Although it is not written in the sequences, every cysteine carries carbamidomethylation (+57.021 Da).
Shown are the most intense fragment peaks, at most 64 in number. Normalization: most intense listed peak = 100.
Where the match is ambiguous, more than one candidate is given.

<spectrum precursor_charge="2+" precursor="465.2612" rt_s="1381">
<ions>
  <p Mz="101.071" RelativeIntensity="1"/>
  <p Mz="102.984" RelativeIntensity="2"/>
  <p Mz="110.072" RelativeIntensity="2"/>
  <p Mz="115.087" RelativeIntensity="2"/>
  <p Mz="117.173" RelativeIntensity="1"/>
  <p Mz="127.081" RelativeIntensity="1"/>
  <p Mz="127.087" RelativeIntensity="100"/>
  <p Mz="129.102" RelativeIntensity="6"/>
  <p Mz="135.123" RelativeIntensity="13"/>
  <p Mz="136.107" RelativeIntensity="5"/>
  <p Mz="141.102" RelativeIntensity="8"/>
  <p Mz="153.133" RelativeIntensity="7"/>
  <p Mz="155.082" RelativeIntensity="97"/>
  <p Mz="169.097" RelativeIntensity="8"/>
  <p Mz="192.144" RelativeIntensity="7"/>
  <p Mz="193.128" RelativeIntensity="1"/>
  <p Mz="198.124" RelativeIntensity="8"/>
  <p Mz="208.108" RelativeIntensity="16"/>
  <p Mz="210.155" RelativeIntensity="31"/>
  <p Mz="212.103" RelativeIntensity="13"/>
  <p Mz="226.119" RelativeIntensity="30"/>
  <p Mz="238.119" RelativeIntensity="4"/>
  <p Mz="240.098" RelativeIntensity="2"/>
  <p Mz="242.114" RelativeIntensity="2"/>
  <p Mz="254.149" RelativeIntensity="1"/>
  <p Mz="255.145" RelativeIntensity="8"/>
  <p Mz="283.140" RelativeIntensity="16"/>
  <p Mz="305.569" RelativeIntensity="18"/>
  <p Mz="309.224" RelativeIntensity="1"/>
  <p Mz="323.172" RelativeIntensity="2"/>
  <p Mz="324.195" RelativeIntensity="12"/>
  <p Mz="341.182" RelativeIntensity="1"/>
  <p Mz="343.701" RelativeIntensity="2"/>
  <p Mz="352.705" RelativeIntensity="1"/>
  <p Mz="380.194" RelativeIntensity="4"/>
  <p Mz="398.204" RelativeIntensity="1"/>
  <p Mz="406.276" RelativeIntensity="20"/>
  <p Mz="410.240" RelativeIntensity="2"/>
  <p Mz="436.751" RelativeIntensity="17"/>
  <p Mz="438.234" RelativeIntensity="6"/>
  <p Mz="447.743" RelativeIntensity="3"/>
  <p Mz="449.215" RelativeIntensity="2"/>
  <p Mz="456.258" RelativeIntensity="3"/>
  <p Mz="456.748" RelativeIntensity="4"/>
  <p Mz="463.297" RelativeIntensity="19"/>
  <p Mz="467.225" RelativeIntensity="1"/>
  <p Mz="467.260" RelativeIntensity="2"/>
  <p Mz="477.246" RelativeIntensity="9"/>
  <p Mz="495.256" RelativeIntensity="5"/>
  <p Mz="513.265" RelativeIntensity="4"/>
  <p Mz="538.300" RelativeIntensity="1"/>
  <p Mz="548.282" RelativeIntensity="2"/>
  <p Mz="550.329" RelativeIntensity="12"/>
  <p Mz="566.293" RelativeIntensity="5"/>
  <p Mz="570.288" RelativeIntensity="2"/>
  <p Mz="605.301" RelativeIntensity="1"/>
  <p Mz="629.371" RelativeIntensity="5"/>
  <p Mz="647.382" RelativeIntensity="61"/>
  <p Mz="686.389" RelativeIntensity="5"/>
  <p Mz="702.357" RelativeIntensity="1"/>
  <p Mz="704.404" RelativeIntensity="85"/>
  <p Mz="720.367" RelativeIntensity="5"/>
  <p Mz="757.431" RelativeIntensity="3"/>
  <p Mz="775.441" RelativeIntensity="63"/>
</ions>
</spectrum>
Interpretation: GPAGPSGPVGK[Label:13C(6)], probability 99%
Mods: a heavy SILAC label on K11; Elemental formula: C34[13C]6H66N12O13; Calculated mass: 928.5074 Da; Precursor mass error: +0.5 ppm; Cleavages seen: 10 of 10; Protein match: Collagen alpha-2(I) chain (Col1a2, Q01149); Species: Mus musculus; Neutral mass: 928.508 Da; Order not fixed by the main ion series: none
Peaks accounted for: 127.087 -> a2, 135.123 -> y1-H2O, 136.107 -> y1-NH3, 141.102 -> PA-CO internal, 153.133 -> y1, 155.082 -> b2, 169.097 -> PA internal, 192.144 -> y2-H2O, 193.128 -> y2-NH3, 198.124 -> a3, 208.108 -> b3-H2O, 210.155 -> y2, 226.119 -> b3, 242.114 -> GPS internal, 254.149 -> GPV internal, 255.145 -> a4, 283.140 -> b4, 309.224 -> y3, 323.172 -> PAGP internal, 324.195 -> y7++, 341.182 -> SGPV internal, 343.701 -> y8-H2O++, 352.705 -> y8++, 380.194 -> b5, 406.276 -> y4, 436.751 -> y10++, 438.234 -> PSGPV internal, 449.215 -> b6-H2O, 456.258 -> prec-H2O++, 456.748 -> prec-NH3++, 463.297 -> y5, 467.225 -> b6, 495.256 -> PSGPVG internal, 550.329 -> y6, 629.371 -> y7-H2O, 647.382 -> y7, 686.389 -> y8-H2O, 702.357 -> b9-H2O, 704.404 -> y8, 720.367 -> b9, 757.431 -> y9-H2O, 775.441 -> y9

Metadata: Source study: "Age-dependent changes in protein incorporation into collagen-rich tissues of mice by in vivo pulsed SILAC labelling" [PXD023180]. The sample comes from Mus musculus. The sample was digested using trypsin. Method used for fragmentation: HCD.